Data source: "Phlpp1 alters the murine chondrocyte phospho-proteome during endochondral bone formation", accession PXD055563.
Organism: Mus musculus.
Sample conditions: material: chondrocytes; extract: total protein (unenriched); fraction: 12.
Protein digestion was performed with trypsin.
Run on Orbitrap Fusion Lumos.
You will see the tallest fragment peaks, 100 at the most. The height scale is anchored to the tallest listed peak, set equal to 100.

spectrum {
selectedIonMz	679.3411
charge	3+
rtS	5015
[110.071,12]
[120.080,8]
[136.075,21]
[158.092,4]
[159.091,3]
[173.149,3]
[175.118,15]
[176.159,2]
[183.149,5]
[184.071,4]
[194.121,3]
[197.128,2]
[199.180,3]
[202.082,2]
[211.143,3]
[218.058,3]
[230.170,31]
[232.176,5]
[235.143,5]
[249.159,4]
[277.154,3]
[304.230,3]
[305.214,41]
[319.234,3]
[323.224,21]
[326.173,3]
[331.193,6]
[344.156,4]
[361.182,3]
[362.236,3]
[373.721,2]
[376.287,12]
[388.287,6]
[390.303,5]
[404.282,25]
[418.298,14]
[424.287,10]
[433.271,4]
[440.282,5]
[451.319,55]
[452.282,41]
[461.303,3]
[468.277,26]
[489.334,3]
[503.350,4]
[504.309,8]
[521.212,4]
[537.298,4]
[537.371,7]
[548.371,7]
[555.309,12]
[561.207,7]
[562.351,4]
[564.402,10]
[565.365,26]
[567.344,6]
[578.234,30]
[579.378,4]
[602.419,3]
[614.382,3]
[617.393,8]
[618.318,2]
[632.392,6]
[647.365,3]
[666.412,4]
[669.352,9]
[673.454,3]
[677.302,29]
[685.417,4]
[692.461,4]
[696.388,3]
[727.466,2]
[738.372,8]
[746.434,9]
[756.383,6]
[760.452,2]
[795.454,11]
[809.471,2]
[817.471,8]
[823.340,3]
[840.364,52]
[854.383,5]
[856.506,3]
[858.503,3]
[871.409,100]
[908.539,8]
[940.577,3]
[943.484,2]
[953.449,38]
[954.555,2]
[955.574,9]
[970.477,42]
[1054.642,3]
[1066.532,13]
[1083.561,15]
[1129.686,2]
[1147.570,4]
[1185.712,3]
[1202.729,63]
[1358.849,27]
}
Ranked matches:
#1 (tmtpro)-YSNSDVIIYVGC(cam)GER (99%)
Mods: a TMTpro tag on the N-terminus and carbamidomethylation on C12
Elemental formula: C82[13C]7H139N21[15N]2O29S
Calculated monoisotopic mass: 2035.0005 Da
Explained intensity: 46%
Cleavages seen: 13 of 14
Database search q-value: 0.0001
Protein: V-type proton ATPase catalytic subunit A (Atp6v1a, P50516)
Position in protein: 266-280
Order taken from the database: G13-E14
What each peak is:
- 136.075: imm(Y)
- 158.092: y1-17
- 175.118: y1
- 184.071: SN-18 internal
- 202.082: SN internal
- 218.058: GC(cam) internal
- 249.159: IY-28 internal
- 277.154: IY internal
- 305.214: whole tag
- 344.156: y3-17
- 361.182: y3
- 440.282: a1
- 468.277: b1
- 521.212: y4
- 537.298: b2-18
- 555.309: b2
- 561.207: y5-17
- 578.234: y5
- 669.352: b3
- 677.302: y6
- 738.372: b4-18
- 756.383: b4
- 823.340: y7-17
- 840.364: y7
- 854.383: b5-17
- 871.409: b5
- 953.449: y8
- 970.477: b6
- 1066.532: y9
- 1083.561: b7